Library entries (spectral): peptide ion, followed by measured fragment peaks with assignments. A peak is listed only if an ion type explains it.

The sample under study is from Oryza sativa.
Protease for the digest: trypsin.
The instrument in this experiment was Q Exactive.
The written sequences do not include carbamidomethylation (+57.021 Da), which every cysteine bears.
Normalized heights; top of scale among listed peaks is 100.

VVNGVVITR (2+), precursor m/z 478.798
171.149   100 a2
172.071   8 internal-NG
175.119   31 y1
199.144   32 b2
271.141   20 internal-VNG
276.164   7 y2
370.211   9 b4
488.320   29 y4
644.407   26 y6
758.453   79 y7
Confidence: high